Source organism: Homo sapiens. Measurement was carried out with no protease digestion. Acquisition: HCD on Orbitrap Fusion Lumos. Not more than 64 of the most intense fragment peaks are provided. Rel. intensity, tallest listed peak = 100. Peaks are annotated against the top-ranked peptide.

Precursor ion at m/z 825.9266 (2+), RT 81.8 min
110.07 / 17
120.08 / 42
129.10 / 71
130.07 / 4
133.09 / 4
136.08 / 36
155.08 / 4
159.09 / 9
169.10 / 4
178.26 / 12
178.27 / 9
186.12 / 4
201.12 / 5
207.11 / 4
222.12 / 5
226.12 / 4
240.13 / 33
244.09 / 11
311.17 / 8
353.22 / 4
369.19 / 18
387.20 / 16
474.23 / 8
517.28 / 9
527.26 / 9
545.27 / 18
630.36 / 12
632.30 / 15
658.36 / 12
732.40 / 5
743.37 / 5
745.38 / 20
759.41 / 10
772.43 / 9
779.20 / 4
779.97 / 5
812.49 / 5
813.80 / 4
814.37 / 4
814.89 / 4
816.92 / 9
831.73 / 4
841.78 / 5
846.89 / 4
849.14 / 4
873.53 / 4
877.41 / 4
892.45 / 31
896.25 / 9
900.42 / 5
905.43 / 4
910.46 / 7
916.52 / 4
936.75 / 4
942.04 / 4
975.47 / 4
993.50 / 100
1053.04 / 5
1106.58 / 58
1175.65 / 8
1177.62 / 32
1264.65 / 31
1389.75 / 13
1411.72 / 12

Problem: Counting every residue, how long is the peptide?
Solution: Residue count: 14.

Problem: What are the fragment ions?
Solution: 632.30 [y5]; 745.38 [y6]; 892.45 [y7]; 993.50 [y8]; 1106.58 [y9]; 1177.62 [y10]; 1264.65 [y11]; 1411.72 [y12]; 240.13 [b2]; 387.20 [b3]; 474.23 [b4]; 545.27 [b5]; 658.36 [b6]; 759.41 [b7]; 1389.75 [b12]; 244.09 [y2-H2O]; 222.12 [b2-H2O]; 369.19 [b3-H2O]; 527.26 [b5-H2O]; 517.28 [a5]; 630.36 [a6]; 816.92 [precursor-H2O++]; 120.08 [immonium F]

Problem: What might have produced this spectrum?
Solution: (pyro)-QKFSALTFLRVDQD
Posterior probability: 0.99
Other contenders: -

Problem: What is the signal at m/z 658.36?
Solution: Ion b6 is the peak at m/z 658.36: the first 6 residues (QKFSAL), charge 1+.

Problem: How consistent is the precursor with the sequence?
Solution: Calculation gives m/z 825.9279, hence an error of -1.6 ppm.